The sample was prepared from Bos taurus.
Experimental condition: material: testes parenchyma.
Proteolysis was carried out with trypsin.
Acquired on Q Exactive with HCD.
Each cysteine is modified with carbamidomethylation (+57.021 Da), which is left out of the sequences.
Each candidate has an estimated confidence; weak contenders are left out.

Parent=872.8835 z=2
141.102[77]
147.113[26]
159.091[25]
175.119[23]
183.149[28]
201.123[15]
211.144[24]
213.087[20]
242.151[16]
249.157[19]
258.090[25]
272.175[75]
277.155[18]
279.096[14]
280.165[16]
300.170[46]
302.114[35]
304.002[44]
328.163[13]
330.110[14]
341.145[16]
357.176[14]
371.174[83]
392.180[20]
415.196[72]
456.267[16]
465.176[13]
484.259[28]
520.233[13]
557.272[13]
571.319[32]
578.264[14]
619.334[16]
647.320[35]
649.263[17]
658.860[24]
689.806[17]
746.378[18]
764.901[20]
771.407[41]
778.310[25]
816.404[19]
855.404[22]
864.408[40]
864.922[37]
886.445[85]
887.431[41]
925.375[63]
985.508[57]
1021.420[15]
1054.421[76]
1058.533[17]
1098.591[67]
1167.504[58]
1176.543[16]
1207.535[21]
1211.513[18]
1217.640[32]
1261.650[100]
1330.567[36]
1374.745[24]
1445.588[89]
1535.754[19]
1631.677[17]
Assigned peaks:
147.113: y1
649.263: y5
778.310: y6
925.375: y7
1054.421: y8
1167.504: y9
1330.567: y10
1445.588: y11
1631.677: y12
300.170: b2
415.196: b3
578.264: b4
1207.535: b9-H2O
272.175: a2
392.180: int(DYL)
465.176: int(WDY)
159.091: W immonium
Match: IWDYLEFEEEEDK
How sure: 0.99
Mods: none; Precursor mass error: +0.5 ppm; Organism: Bos taurus
Further peaks fit a co-eluting peptide: LPCIYLVDSGGANLPR [z=2] - y1 175.119, b2 211.144, b3 371.174, b4 484.259, b5 647.320, y8 771.407, y10 985.508, y11 1098.591, y12 1261.650, y13 1374.745